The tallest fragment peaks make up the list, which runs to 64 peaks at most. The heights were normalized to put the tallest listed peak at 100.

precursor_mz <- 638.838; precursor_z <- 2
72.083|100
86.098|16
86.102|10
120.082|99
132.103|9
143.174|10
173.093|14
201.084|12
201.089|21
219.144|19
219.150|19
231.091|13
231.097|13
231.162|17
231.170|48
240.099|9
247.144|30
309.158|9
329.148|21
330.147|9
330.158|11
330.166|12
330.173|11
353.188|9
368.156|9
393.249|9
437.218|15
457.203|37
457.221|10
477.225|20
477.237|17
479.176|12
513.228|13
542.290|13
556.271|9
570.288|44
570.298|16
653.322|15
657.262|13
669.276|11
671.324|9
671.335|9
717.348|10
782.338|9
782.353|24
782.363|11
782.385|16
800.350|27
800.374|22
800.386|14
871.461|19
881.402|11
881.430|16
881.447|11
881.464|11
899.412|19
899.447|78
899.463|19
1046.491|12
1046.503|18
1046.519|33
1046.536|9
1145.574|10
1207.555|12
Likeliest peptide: AEQQITEVFVL - very high, 99%
Modifications: none
Elemental formula: C58H93N13O19
Calculated monoisotopic mass: 1275.6711 Da
Explained intensity: 60%
Bonds covered: 9 of 10
Order not fixed by the main ion series: A1-E2
What each peak is:
mz,ion
132.103,y1+ +L
231.170,y2+ +V
201.089,b2+ +AE
329.148,b3+ +Q
457.203,b4+ +Q
570.288,b5+ +I
671.335,b6+ +T
800.374,b7+ +E
899.447,b8+ +V
1046.519,b9+ +F
1145.574,b10+ +V
653.322,b6-H2O+
782.363,b7-H2O+
881.430,b8-H2O+
173.093,a2+
542.290,a5+
871.461,a8+
219.150,internal-VF-CO
231.097,internal-TE
247.144,internal-VF
330.166,internal-TEV
477.237,internal-TEVF
72.083,imm V
86.098,imm L/I
120.082,imm F
330.147,b3+ iso1

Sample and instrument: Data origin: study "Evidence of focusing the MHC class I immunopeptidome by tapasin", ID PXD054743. Source species: Homo sapiens. The study asks whether the peptide-editing chaperone tapasin focuses the MHC class I peptide repertoire toward high-affinity ligands. MHC class I peptides were eluted from 721.220 cells engineered to express tapasin and one of three closely related allomorphs: HLA-B*44:02 (tapasin dependent), HLA-B*44:05 (tapasin independent) or HLA-B*44:05 W147A (tapasin dependent). The peptides of each line were fractionated into pools and analysed by mass spectrometry. No protease was used to prepare these peptides. MS/MS acquired on TripleTOF 5600.